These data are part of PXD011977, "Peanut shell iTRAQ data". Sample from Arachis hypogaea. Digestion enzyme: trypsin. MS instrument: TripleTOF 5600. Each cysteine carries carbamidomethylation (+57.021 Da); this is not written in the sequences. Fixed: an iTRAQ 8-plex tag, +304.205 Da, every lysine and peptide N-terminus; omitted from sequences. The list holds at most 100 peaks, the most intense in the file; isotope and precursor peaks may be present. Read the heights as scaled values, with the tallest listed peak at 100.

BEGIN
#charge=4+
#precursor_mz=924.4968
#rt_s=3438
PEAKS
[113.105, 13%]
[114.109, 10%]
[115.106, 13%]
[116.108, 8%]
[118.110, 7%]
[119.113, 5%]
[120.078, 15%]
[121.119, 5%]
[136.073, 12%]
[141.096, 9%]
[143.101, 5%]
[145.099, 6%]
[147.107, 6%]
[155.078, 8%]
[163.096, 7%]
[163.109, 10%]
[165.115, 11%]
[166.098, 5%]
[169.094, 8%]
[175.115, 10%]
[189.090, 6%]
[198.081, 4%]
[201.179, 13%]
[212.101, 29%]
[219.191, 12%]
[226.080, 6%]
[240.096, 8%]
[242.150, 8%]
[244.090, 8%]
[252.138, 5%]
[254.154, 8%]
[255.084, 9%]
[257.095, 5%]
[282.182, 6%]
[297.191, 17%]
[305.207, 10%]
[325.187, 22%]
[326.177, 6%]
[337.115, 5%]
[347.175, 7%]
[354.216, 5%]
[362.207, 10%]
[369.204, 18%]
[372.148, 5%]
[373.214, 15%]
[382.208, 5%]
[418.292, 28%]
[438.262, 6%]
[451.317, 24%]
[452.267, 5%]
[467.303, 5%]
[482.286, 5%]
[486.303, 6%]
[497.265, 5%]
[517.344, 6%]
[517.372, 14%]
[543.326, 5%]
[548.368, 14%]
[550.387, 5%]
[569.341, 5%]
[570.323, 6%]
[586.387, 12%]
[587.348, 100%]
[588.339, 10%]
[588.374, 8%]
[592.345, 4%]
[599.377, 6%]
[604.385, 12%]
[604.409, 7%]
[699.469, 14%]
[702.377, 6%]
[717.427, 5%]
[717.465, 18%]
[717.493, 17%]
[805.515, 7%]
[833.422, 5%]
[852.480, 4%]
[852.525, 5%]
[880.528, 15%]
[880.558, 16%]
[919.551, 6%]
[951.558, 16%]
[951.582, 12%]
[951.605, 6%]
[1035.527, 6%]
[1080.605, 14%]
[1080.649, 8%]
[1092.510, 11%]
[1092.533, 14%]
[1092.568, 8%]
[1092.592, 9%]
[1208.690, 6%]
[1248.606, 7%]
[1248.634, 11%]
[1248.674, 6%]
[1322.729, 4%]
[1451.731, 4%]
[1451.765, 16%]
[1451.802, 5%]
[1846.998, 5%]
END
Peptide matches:
  IVSLYAEQNELQFAVPGGLIGVGTTMDPTLTR, probability 0.90
Molecular formula: C158[13C]7H268N41[15N]O51S
Intensity explained: 41%
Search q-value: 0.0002
Taxon: Arachis hypogaea
Neutral mass: 3693.958 Da
Order taken from the database: L11-I20, G21-V22, P28-R32
Peak identities: 113.105 is tag reporter; 114.109 is tag reporter; 115.106 is tag reporter; 116.108 is tag reporter; 118.110 is tag reporter; 119.113 is tag reporter; 121.119 is tag reporter; 136.073 is immonium Y; 325.187 is internal-AVPG; 347.175 is internal-QFA; 418.292 is b1; 517.372 is b2; 569.341 is y5-H2O; 570.323 is y5-NH3; 586.387 is b3-H2O; 587.348 is y5; 604.409 is b3; 699.469 is b4-H2O; 702.377 is y6; 717.493 is b4; 833.422 is y7; 880.558 is b5; 951.582 is b6; 1035.527 is y9; 1080.605 is b7; 1092.533 is y10; 1208.690 is b8; 1248.634 is y12; 1322.729 is b9; 1451.765 is b10